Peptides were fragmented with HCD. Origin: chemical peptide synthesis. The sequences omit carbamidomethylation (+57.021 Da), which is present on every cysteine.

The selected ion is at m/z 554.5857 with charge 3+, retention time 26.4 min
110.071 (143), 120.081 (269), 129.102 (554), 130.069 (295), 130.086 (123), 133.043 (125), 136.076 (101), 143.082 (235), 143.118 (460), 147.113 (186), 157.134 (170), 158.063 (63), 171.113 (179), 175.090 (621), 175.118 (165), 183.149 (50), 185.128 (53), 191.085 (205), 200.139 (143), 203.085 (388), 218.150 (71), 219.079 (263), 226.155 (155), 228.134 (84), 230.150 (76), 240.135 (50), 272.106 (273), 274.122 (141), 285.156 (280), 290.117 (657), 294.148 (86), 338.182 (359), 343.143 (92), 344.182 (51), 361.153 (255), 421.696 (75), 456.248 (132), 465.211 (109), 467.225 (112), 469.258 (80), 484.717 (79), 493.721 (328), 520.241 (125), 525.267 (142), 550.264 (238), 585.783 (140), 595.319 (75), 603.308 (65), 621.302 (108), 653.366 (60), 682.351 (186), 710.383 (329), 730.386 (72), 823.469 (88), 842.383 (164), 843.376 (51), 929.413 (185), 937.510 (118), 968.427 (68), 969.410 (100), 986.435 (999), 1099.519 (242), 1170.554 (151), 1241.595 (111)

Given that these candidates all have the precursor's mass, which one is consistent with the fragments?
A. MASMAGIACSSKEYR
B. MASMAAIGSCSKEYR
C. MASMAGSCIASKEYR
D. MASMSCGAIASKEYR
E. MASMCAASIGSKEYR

Answer: B (MASMAAIGSCSKEYR).

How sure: 0.99
Labelled peaks: 133.043 Imm-C(cam), 136.076 Imm-Y, 143.082 int(AA), 143.118 int(IG-CO), 157.134 int(AI-CO), 171.113 int(IG), 175.090 a2, 175.118 y1, 185.128 int(AI), 191.085 int(SM-CO), 203.085 b2, 219.079 int(SM), 272.106 b3-H2O, 274.122 int(MAA), 290.117 b3, 338.182 y2, 361.153 int(ASMA), 421.696 y6²⁺, 465.211 y7²⁺, 467.225 y3, 484.717 y8-H2O²⁺, 493.721 y8²⁺, 550.264 y9²⁺, 585.783 y10²⁺, 595.319 y4, 621.302 y11²⁺, 682.351 y5, 842.383 y6, 929.413 y7, 968.427 y8-H2O, 969.410 y8-NH3, 986.435 y8, 1099.519 y9, 1170.554 y10, 1241.595 y11